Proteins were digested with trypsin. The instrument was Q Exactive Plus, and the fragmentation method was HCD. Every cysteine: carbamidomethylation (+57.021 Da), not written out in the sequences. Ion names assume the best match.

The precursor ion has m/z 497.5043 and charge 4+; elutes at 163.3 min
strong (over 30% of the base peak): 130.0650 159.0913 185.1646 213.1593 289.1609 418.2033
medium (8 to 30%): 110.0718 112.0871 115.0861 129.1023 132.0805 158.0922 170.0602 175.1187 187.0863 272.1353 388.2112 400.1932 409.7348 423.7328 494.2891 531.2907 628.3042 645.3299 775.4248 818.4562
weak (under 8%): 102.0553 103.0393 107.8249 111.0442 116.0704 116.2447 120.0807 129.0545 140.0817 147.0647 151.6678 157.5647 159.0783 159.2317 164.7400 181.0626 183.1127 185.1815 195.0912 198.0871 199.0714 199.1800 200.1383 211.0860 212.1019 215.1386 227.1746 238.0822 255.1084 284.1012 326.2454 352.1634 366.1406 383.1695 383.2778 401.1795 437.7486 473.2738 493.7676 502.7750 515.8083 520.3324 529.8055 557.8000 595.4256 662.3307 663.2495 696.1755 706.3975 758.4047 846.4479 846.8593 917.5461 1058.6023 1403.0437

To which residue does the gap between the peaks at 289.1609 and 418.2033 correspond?
That is a gap of 129.0424, so it matches glutamate (E) (residue mass 129.0426).

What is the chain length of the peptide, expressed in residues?
A total of 16 residues.

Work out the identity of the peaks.
y1 +R 175.12; y2 +N 289.16; y3 +E 418.20; y4 +L 531.29; y5 +N 645.33; b2 +LV 213.16; b3 +L 326.25; b5 +IR 595.43; y1-17 158.09; y2-17 272.14; y3-18 400.19; y3-17 401.18; y5-17 628.30; b9-98^2 494.29; b10-98 1058.60; b10-98^2 529.81; a2 185.16; internal LI-28 199.18; internal LI 227.17; internal LIR 383.28; internal LIRH 520.33; imm(E) 102.06; imm(H) 110.07; imm(R-17) 112.09; imm(W) 159.09

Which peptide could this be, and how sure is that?
#1 LVLIRHGES[Phospho]AWNLENR	99%

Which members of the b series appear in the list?
b2, b3 and b5.

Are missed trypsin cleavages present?
1, C-terminal to R5.